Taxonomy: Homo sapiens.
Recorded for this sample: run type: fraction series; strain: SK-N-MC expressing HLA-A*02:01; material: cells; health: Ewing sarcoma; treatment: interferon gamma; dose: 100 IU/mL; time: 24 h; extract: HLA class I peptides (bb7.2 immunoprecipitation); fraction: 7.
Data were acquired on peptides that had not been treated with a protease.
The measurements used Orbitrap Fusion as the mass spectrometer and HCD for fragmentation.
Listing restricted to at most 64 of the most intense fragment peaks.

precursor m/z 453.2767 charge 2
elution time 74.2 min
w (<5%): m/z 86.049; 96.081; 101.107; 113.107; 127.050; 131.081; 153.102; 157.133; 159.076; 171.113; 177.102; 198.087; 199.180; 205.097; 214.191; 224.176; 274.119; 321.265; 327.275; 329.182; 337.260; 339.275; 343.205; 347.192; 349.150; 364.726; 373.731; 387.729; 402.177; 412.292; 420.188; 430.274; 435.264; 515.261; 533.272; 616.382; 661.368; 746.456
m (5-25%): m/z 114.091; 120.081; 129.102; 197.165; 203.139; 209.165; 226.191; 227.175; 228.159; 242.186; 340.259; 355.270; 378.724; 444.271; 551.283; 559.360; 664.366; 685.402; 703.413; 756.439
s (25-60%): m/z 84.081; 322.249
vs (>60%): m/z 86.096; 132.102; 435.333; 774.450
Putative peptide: KLLGFGSAL
How sure: tentative
Runners-up: KIIGFGSAL - tentative
These differ only by I and L, which have the same mass.
Precursor neutral mass: 904.539 Da
Ions assigned (first sequence): y1 132.102, y2 203.139, y4 347.192, y6 551.283, y7 664.366, b2 242.186, b3 355.270, b4 412.292, b5 559.360, b6 616.382, b7 703.413, b8 774.450, b8++ 387.729, y1-H2O 114.091, y4-H2O 329.182, y6-H2O 533.272, b2-H2O 224.176, b3-H2O 337.260, b7-H2O 685.402, b7-H2O++ 343.205, b8-H2O 756.439, b8-H2O++ 378.724, a1 101.107, a2 214.191, a3 327.275, a8 746.456, p-H2O++ 444.271, internal-SA-CO 131.081, internal-SA 159.076, internal-LG 171.113, internal-GF-CO 177.102, internal-LL-CO 199.180, internal-GF 205.097, internal-LL 227.175, internal-GFGS 349.150, immonium K-NH3 84.081, immonium L/I 86.096, immonium F 120.081